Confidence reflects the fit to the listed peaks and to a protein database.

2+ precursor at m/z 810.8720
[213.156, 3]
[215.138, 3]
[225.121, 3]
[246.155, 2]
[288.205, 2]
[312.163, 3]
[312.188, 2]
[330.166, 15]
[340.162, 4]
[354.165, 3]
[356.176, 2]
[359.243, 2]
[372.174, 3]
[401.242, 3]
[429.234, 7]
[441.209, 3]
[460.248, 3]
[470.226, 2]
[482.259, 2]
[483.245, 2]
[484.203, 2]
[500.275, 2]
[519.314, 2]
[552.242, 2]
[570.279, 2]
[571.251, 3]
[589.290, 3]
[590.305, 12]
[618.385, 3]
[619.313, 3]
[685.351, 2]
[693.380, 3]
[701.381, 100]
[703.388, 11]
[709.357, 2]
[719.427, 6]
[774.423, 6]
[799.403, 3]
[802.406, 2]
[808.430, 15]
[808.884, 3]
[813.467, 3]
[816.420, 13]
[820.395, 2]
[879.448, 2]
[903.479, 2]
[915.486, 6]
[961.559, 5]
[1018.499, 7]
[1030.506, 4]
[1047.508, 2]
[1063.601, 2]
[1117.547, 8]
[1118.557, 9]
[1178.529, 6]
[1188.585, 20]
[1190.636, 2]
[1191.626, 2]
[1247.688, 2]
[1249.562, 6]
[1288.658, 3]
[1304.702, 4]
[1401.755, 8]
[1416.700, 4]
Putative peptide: EIEAC(+57.02)DEAIC(+57.02)AAIR
Match confidence: high, 99%
PTMs: carbamidomethylation on C5 and carbamidomethylation on C10; Chemical formula: C65H109N19O25S2; Monoisotopic mass: 1619.7283 Da; Explained intensity: 18%; Bond coverage: 9 of 13; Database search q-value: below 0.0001; Source protein: SWI/SNF complex component SNF12 homolog (At5g14170, Q9FMT4); Location: 440-453; Taxon: Arabidopsis thaliana; Order not fixed by the main ion series: E1-E3, C10-A11, I13-R14
Ion assignments:
[213.156, 3] unknown
[215.138, 3] a2+
[225.121, 3] b2-H2O+
[246.155, 2] unknown
[288.205, 2] y2+
[312.163, 3] unknown
[312.188, 2] unknown
[330.166, 15] unknown
[340.162, 4] unknown
[354.165, 3] b3-H2O+
[356.176, 2] unknown
[359.243, 2] y3+
[372.174, 3] b3+
[401.242, 3] unknown
[429.234, 7] unknown
[441.209, 3] unknown
[460.248, 3] unknown
[470.226, 2] unknown
[482.259, 2] unknown
[483.245, 2] unknown
[484.203, 2] unknown
[500.275, 2] unknown
[519.314, 2] unknown
[552.242, 2] unknown
[570.279, 2] unknown
[571.251, 3] unknown
[589.290, 3] unknown
[590.305, 12] y5+
[618.385, 3] unknown
[619.313, 3] unknown
[685.351, 2] unknown
[693.380, 3] unknown
[701.381, 100] unknown
[703.388, 11] y6+
[709.357, 2] unknown
[719.427, 6] unknown
[774.423, 6] y7+
[799.403, 3] unknown
[802.406, 2] unknown
[808.430, 15] unknown
[808.884, 3] unknown
[813.467, 3] unknown
[816.420, 13] unknown
[820.395, 2] unknown
[879.448, 2] unknown
[903.479, 2] y8+
[915.486, 6] unknown
[961.559, 5] unknown
[1018.499, 7] y9+
[1030.506, 4] unknown
[1047.508, 2] unknown
[1063.601, 2] unknown
[1117.547, 8] unknown
[1118.557, 9] unknown
[1178.529, 6] y10+
[1188.585, 20] unknown
[1190.636, 2] unknown
[1191.626, 2] unknown
[1247.688, 2] unknown
[1249.562, 6] y11+
[1288.658, 3] unknown
[1304.702, 4] unknown
[1401.755, 8] unknown
[1416.700, 4] unknown

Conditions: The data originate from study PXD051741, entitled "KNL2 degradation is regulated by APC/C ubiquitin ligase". Sample organism: Arabidopsis thaliana. The sample: extract: IgG bead affinity purification, in-gel tryptic digest. Proteins were cut into peptides with trypsin. Spectra from maXis.